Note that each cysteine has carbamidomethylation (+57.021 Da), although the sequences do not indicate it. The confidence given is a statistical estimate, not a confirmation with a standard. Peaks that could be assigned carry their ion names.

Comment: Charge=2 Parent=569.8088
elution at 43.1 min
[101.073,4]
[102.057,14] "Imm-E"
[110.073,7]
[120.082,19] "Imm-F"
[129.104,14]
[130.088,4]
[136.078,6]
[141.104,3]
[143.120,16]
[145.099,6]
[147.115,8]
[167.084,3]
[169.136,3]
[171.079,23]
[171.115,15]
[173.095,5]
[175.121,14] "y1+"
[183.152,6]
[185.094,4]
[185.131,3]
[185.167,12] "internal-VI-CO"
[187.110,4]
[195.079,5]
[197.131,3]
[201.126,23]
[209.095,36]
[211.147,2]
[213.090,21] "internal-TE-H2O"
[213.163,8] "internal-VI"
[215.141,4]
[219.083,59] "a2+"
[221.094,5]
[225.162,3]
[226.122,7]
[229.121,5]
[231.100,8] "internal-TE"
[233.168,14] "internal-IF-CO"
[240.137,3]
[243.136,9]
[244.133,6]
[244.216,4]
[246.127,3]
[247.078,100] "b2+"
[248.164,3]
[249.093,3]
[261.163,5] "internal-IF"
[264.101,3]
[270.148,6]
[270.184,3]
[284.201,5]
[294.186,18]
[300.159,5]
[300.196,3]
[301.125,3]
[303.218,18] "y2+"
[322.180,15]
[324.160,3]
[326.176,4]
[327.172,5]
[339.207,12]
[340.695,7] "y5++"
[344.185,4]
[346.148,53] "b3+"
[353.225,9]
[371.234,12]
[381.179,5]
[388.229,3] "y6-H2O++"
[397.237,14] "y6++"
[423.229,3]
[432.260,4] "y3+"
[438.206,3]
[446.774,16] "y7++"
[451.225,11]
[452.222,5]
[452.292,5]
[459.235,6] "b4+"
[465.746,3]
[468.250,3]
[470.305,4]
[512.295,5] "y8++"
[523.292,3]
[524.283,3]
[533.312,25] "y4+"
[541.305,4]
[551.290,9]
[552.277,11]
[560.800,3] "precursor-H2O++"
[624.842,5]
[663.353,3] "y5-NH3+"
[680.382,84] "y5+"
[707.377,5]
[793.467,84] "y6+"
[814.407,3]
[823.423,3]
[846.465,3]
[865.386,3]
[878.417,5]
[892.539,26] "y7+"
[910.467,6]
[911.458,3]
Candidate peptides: {"DMVIFTEKR": "99%"}
Mods: none | Chemical formula: C50H83N13O15S | Monoisotopic mass: 1137.5852 Da | Explained intensity: 57% | Bonds covered: 8 of 8 | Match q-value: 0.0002 | Neutral mass: 1137.603 Da

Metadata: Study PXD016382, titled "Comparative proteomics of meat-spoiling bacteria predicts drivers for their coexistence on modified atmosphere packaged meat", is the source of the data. Sample conditions: material: bacterial cells; medium: meat simulation medium; time: exponential growth phase. The sample was digested using trypsin. The instrument in this experiment was Q Exactive HF-X; ions were fragmented by HCD.